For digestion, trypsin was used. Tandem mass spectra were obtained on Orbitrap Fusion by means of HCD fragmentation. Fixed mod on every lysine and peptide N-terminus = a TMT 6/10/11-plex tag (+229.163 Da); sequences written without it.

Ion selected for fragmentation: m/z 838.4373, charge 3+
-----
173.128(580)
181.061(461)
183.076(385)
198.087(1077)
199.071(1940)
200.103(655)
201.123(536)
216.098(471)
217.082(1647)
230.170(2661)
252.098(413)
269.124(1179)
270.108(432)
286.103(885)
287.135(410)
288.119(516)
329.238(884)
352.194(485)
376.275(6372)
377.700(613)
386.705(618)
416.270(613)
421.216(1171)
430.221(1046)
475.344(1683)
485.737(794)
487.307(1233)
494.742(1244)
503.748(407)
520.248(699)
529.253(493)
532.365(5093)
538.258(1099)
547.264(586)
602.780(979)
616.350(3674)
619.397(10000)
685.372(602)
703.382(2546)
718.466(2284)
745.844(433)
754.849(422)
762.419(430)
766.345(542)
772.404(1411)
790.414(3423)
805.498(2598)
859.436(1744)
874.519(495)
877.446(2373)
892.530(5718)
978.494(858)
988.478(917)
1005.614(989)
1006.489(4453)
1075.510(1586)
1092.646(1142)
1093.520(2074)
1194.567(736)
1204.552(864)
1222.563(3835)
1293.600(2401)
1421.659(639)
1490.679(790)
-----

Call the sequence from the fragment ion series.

From precursor m/z 838.4373 and charge 3+, the neutral mass comes to 2512.290 Da.

y ions, from the C-terminus, starting at water plus a proton (19.018):
y1 376.275: +357.257 = K(+229.16)
y2 475.344: +99.069 = V
y3 532.365: +57.021 = G
y4 619.397: +87.032 = S
y5 718.466: +99.069 = V
y6 805.498: +87.032 = S
y7 892.530: +87.032 = S
y8 1005.614: +113.084 = L/I
y9 1092.646: +87.032 = S
Last y ion to MH+: 1420.65 = a gap, left open

b series from the N-terminal end, starting value H+ (1.007):
b1 329.238: +328.231 = V with the terminal +229.16
b2 416.270: +87.032 = S
b3 487.307: +71.037 = A
b4 616.350: +129.043 = E
b5 703.382: +87.032 = S
b6 790.414: +87.032 = S
b7 877.446: +87.032 = S
b8 1006.489: +129.043 = E
b9 1093.520: +87.031 = S
b10 1222.563: +129.043 = E
b11 1293.600: +71.037 = A
b12 1421.659: +128.059 = Q

For the matched peptide, VSAESSSESEAQSISSVSGVK, the calculated mass is 2512.291 Da. Note that the steps do not separate L from I.

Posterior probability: 99%
Fragment ions: 376.275 y1 | 475.344 y2 | 532.365 y3 | 619.397 y4 | 718.466 y5 | 805.498 y6 | 892.530 y7 | 1005.614 y8 | 1092.646 y9 | 329.238 b1 | 416.270 b2 | 487.307 b3 | 616.350 b4 | 703.382 b5 | 790.414 b6 | 877.446 b7 | 1006.489 b8 | 1093.520 b9 | 1222.563 b10 | 1293.600 b11 | 1421.659 b12 | 874.519 y7-H2O | 685.372 b5-H2O | 772.404 b6-H2O | 859.436 b7-H2O | 988.478 b8-H2O | 1075.510 b9-H2O | 1204.552 b10-H2O | 1490.679 b13-H2O | 762.419 a6 | 978.494 a8 | 1194.567 a10 | 173.128 SI-CO internal | 198.087 QS-H2O internal | 199.071 ES-H2O internal | 200.103 AQ internal | 201.123 SI internal | 216.098 QS internal | 217.082 ES internal | 269.124 AQS-H2O internal | 270.108 SAE-H2O internal | 287.135 AQS internal | 288.119 SAE internal | 230.170 intact tag